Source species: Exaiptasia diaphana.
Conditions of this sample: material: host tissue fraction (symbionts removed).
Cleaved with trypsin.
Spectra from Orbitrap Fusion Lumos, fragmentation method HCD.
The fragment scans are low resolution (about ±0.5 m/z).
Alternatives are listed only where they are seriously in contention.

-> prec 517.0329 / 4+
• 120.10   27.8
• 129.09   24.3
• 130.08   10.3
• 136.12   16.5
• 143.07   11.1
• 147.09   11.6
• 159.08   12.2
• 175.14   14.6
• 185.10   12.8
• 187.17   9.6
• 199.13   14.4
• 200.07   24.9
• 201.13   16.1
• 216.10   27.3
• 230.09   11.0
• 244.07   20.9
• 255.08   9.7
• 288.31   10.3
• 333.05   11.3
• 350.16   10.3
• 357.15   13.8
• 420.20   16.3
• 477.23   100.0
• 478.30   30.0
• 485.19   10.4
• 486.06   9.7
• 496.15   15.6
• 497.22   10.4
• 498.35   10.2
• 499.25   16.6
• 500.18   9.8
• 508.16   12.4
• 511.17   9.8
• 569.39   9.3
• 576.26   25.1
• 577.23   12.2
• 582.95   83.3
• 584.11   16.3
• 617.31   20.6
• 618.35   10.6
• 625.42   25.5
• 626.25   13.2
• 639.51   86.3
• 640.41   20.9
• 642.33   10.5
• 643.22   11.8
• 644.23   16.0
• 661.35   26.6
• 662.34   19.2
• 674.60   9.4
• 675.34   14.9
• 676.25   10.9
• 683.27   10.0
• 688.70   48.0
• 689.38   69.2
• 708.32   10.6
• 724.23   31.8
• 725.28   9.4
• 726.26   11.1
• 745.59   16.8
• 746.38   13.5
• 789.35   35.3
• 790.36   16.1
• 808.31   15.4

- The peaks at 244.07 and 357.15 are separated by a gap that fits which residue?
  Peak-to-peak difference 113.08; matches leucine or isoleucine (L/I), residue mass 113.08.

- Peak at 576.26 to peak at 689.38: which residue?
  The gap is 113.12, which matches leucine or isoleucine (L/I), residue mass 113.08.

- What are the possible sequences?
  * DAGLGKNEIHEIVLVGGSTR, probability 99%

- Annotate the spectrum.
  477.23 [y5]; 639.51 [b12²⁺]; 582.95 [b11²⁺]; 689.38 [y7]; 688.70 [b13²⁺]; 478.30 [y5 isotope]; 216.10 [a3]; 576.26 [y6]; 244.07 [b3]; 745.59 [b14²⁺]; 420.20 [y4]; 175.14 [y1]; 357.15 [b4]; 577.23 [y6 isotope]; 159.08 [a2]

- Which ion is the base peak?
  The ion observed at m/z 477.23 is y5. It represents the last 5 residues (GGSTR), charge 1+.

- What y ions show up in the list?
  y1, y4, y5, y6 and y7.

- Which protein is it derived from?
  Heat shock protein 70 (A0A913Y9W6), residues 323 to 342.

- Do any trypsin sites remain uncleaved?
  It contains 1, located after K6.